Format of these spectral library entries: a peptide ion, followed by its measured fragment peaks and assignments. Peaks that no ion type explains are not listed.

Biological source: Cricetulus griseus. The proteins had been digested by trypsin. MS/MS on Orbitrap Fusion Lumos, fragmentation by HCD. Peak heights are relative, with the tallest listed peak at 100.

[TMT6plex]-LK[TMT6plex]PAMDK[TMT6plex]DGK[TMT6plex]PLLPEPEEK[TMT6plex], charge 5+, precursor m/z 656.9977
199.108 <12.65>(PE-28 internal) 227.103 <15.36>(PE internal) 230.171 <48.24>(cleaved tag) 343.255 <6.73>(b1)
350.761 <14.84>(b2(2+)) 366.211 <29.61>(y4(2+)) 376.277 <28.47>(y1) 505.319 <34.94>(y2)
529.657 <18.43>(b8(3+)) 557.839 <15.08>(b6(2+)) 634.362 <29.59>(y3) 653.396 <7.24>(prec-18(5+))
653.597 <10.44>(prec-17(5+)) 653.797 <6.62>(prec-17(5+) iso1) 667.750 <8.59>(b10(3+)) 700.513 <7.56>(b2)
731.414 <100.00>(y4) 737.796 <24.56>(b12(3+)) 775.490 <27.39>(b13(3+)) 793.982 <10.88>(b8(2+))
842.446 <6.74>(y5-18) 850.856 <18.80>(b15(3+)) 860.457 <9.32>(y5) 957.510 <44.46>(y6)
1114.670 <7.96>(b6)
Assignment confidence: 0.99

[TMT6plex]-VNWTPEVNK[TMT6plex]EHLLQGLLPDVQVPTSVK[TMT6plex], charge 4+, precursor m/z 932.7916
171.113 <4.98>(GL internal) 185.092 <3.98>(PD-28 internal) 199.108 <4.68>(TP internal) 213.087 <22.81>(PD internal)
228.134 <4.04>(VQ internal) 230.171 <36.35>(cleaved tag) 299.172 <4.17>(LQG internal) 301.244 <4.49>(a1)
312.156 <12.16>(PDV internal) 329.239 <8.49>(b1) 376.277 <32.54>(y1) 380.743 <5.04>(y5(2+))
440.214 <13.11>(PEVN internal) 443.282 <8.30>(b2) 475.345 <11.15>(y2) 562.377 <23.74>(y3)
598.331 <22.30>(b11(3+)) 629.362 <10.88>(b3) 636.025 <11.20>(b12(3+)) 636.360 <15.87>(b12(3+) iso1)
663.425 <18.30>(y4) 673.721 <6.36>(b13(3+)) 674.055 <9.16>(b13(3+) iso1) 716.406 <6.40>(b14(3+))
716.741 <12.72>(b14(3+) iso1) 730.409 <22.29>(b4) 735.414 <12.10>(b15(3+)) 742.467 <5.11>(y5-18)
760.477 <100.00>(y5) 763.941 <7.37>(b9(2+)) 773.108 <4.50>(b16(3+)) 773.443 <8.89>(b16(3+) iso1)
828.463 <20.51>(b10(2+)) 859.546 <9.75>(y6) 896.992 <23.18>(b11(2+)) 953.535 <12.66>(b12(2+))
954.036 <17.93>(b12(2+) iso1) 956.504 <5.98>(b6) 1010.078 <9.05>(b13(2+)) 1010.578 <12.29>(b13(2+) iso1)
1074.104 <7.80>(b14(2+)) 1074.607 <11.62>(b14(2+) iso1) 1102.615 <8.48>(b15(2+)) 1103.119 <16.41>(b15(2+) iso1)
1159.158 <6.35>(b16(2+)) 1159.660 <16.87>(b16(2+) iso1) 1215.700 <4.40>(b17(2+)) 1216.203 <9.81>(b17(2+) iso1)
1298.752 <4.56>(y10)
Assignment confidence: 0.99

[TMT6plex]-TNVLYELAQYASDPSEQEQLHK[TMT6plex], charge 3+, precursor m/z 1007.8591
136.076 <29.20>(immonium Y) 157.097 <3.11>(PS-28 internal) 185.092 <4.46>(PS internal) 200.103 <5.99>(AQ internal)
207.113 <4.38>(YA-28 internal) 213.087 <4.53>(DP internal) 230.170 <54.30>(cleaved tag) 235.108 <3.66>(YA internal)
240.098 <6.12>(EQ-18 internal) 257.171 <5.25>(y2(2+)) 258.109 <5.55>(EQ internal) 293.113 <11.15>(YE internal)
296.124 <4.39>(PSE-18 internal) 314.135 <4.07>(PSE internal) 331.219 <5.46>(b1) 363.167 <3.88>(AQY internal)
376.276 <44.09>(y1) 406.197 <3.56>(LYE internal) 442.194 <5.53>(PSEQ internal) 445.261 <14.64>(b2)
513.335 <52.10>(y2) 516.335 <14.15>(a3) 544.330 <37.82>(b3) 571.238 <3.57>(PSEQE internal)
626.419 <22.29>(y3) 629.419 <6.16>(a4) 657.414 <69.87>(b4) 662.857 <9.87>(y9(2+))
699.295 <5.17>(PSEQEQ internal) 737.452 <4.95>(y4-17) 754.476 <13.95>(y4) 792.482 <5.33>(a5)
820.477 <43.09>(b5) 865.511 <3.50>(y5-18) 883.521 <9.61>(y5) 921.524 <10.17>(a6)
949.520 <100.00>(b6) 994.551 <6.06>(y6-17) 1011.580 <7.85>(y6) 1034.609 <4.80>(a7)
1062.604 <31.69>(b7) 1133.641 <27.05>(b8) 1140.624 <4.30>(y7) 1227.657 <4.28>(y8)
1261.702 <12.70>(b9) 1307.688 <3.63>(y9-17) 1324.707 <28.66>(y9) 1526.768 <4.51>(y11)
1597.802 <3.49>(y12)
Assignment confidence: 0.99

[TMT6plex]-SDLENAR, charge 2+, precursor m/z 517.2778
158.092 <14.23>(y1-17) 175.119 <42.07>(y1) 229.129 <6.08>(y2-17) 230.170 <100.00>(cleaved tag)
246.156 <4.92>(y2) 317.202 <5.99>(b1) 343.173 <5.96>(y3-17) 360.200 <14.92>(y3)
432.229 <40.23>(b2) 545.314 <16.11>(b3) 602.326 <18.31>(y5) 674.357 <17.43>(b4)
788.401 <9.56>(b5)
Assignment confidence: 0.99

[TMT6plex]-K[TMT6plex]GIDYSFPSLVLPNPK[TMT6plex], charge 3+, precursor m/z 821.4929
120.081 <4.49>(immonium F) 167.081 <7.70>(PS-18 internal) 184.108 <2.19>(PN-28 internal) 185.092 <7.17>(PS internal)
212.103 <10.53>(PN internal) 230.170 <18.97>(cleaved tag) 280.166 <7.54>(PSL-18 internal) 298.176 <10.89>(PSL internal)
376.276 <10.67>(y1) 379.271 <2.35>(b3(2+)) 397.244 <7.02>(PSLV internal) 436.784 <52.49>(b4(2+))
473.328 <100.00>(y2) 518.316 <8.47>(b5(2+)) 552.827 <11.74>(b6-18(2+)) 561.832 <37.08>(b6(2+))
587.372 <11.51>(y3) 587.429 <6.08>(b1) 626.361 <10.68>(b7-18(2+)) 635.366 <38.23>(b7(2+))
644.450 <2.53>(b2) 667.399 <2.67>(y4-17) 683.893 <6.16>(b8(2+)) 684.425 <65.09>(y4)
718.404 <29.54>(b9-18(2+)) 727.409 <32.89>(b9(2+)) 757.535 <2.69>(b3) 774.946 <8.80>(b10-18(2+))
783.951 <7.64>(b10(2+)) 797.509 <14.45>(y5) 872.561 <22.56>(b4) 896.578 <3.74>(y6)
1007.632 <2.37>(a5) 1035.625 <7.40>(b5) 1094.663 <5.42>(a6) 1104.646 <5.18>(b6-18)
1122.658 <15.33>(b6) 1193.749 <3.18>(y9) 1241.732 <11.93>(a7) 1251.716 <2.85>(b7-18)
1269.726 <15.66>(b7) 1435.800 <2.21>(b9-18) 1453.815 <3.16>(b9) 1538.904 <2.24>(a10)
1566.896 <2.44>(b10)
Assignment confidence: 0.99

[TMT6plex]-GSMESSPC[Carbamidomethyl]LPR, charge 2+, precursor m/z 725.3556
175.119 <21.20>(y1) 230.170 <100.00>(cleaved tag) 255.145 <53.57>(y2-17) 272.172 <35.32>(y2)
346.229 <9.66>(a2) 371.176 <17.30>(PC[Carbamidomethyl]L internal) 374.224 <17.55>(b2) 505.265 <23.28>(b3)
606.310 <12.57>(a4) 625.312 <9.61>(y5-17) 634.307 <39.81>(b4) 642.339 <33.85>(y5)
703.333 <12.18>(b5-18) 721.338 <32.96>(b5) 780.376 <26.02>(a6) 790.361 <28.60>(b6-18)
808.371 <86.70>(b6) 816.404 <30.59>(y7) 1037.460 <29.36>(a8) 1065.455 <48.85>(b8)
1150.544 <12.15>(a9) 1163.513 <10.97>(y10) 1178.534 <14.67>(b9)
Assignment confidence: 0.99